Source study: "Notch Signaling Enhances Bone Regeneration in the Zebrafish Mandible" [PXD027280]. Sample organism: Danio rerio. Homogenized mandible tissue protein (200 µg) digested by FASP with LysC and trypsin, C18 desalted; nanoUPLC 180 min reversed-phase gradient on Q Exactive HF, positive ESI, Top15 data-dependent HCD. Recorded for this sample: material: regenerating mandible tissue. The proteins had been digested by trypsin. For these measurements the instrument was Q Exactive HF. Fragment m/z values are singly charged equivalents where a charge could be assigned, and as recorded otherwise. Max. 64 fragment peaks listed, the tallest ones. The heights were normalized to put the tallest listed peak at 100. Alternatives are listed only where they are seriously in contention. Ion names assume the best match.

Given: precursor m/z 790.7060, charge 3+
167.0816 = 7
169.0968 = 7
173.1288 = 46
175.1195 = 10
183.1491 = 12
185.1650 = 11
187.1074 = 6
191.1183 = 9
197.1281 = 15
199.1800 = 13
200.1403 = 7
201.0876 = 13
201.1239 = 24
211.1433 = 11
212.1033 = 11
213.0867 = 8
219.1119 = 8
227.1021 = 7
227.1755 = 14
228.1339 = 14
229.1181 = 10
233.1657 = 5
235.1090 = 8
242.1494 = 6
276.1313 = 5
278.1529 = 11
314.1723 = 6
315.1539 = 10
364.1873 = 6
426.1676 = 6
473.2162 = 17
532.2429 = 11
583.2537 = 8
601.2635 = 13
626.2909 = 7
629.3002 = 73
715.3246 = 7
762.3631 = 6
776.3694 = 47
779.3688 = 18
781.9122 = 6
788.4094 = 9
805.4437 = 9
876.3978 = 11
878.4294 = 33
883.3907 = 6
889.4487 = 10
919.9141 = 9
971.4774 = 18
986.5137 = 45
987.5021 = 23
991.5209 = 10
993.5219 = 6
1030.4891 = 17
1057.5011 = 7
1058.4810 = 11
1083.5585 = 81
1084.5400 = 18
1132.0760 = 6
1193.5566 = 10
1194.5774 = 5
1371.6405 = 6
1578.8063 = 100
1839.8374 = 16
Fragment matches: 173.1288 is a2; 175.1195 is y1; 201.1239 is b2; 315.1539 is y5²⁺; 364.1873 is b3; 426.1676 is internal-YFD; 532.2429 is y4; 629.3002 is y5; 776.3694 is y6; 889.4487 is y7; 986.5137 is y8; 1057.5011 is b9; 1083.5585 is y9
Sequence: TVYFDFQVGDDPPLFPNENR (confidence 99%)
Error: -0.1 ppm; Share of listed intensity explained: 38%; Cleavages seen: 10 of 19; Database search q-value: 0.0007; Measured neutral mass: 2369.096 Da; Order not fixed by the main ion series: T1-V2, F4-G9, N17-N19